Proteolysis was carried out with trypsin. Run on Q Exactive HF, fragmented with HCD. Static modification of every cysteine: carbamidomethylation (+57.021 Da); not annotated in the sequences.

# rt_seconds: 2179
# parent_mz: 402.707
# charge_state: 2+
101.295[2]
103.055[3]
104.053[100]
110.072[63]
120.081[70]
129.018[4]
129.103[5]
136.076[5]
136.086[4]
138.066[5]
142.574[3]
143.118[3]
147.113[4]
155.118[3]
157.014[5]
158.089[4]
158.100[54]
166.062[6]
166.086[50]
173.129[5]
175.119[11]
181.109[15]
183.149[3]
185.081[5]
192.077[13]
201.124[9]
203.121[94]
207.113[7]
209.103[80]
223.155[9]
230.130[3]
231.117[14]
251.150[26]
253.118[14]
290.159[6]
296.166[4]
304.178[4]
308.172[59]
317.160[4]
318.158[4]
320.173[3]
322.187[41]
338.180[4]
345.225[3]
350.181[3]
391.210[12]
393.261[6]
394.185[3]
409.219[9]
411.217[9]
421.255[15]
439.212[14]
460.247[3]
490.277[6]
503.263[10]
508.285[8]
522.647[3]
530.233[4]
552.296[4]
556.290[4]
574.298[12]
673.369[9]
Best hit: MVAHLSF, high
Modifications: none
Chemical formula: C37H57N9O9S
Calculated monoisotopic mass: 803.4000 Da
Share of listed intensity explained: 77%
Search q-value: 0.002
Residues the ladder does not order: none
Peaks accounted for:
  104.053 M immonium
  110.072 H immonium
  120.081 F immonium
  166.086 y1
  173.129 internal LS-28
  181.109 internal AH-28
  201.124 internal LS
  203.121 a2
  209.103 internal AH
  223.155 internal HL-28
  231.117 b2
  251.150 internal HL
  253.118 y2
  308.172 internal VAH
  320.173 b6^2
  322.187 internal AHL
  338.180 internal HLS
  409.219 internal AHLS
  411.217 a4
  421.255 internal VAHL
  439.212 b4
  503.263 y4
  552.296 b5
  556.290 y5-18
  574.298 y5
  673.369 y6